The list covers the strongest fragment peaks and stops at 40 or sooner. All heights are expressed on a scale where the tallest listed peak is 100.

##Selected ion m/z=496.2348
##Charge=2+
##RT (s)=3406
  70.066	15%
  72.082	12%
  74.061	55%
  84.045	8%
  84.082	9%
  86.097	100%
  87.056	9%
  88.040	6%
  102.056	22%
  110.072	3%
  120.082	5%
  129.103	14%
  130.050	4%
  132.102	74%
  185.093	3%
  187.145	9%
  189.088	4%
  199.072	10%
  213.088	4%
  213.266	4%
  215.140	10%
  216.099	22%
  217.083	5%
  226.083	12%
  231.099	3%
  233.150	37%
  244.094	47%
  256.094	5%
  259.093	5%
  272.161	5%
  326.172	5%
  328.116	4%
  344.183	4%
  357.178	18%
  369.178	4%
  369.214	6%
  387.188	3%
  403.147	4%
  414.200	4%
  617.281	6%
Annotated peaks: 132.102: y1+, 233.150: y2+, 244.094: b2+, 357.178: b3+, 414.200: b4+, 215.140: y2-H2O+, 344.183: y3-H2O+, 617.281: y6-H2O+, 226.083: b2-H2O+, 87.056: a1+, 216.099: a2+, 189.088: int(SE-CO), 199.072: int(SE-H2O), 213.088: int(ET-H2O), 217.083: int(SE), 231.099: int(ET), 259.093: int(EE), 387.188: int(EIGS), 403.147: int(GSEE), 74.061: imm T, 84.045: imm E-H2O, 86.097: imm L/I, 102.056: imm E
First choice: NEIGSEETL
ID confidence: confident
Modifications: none; Chemical formula: C40H66N10O19; Intensity explained: 80%; Cleavages seen: 5 of 8; Species: Homo sapiens

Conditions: Sample: Homo sapiens. Digestion protocol: none (no protease). Acquired on Q Exactive HF with HCD.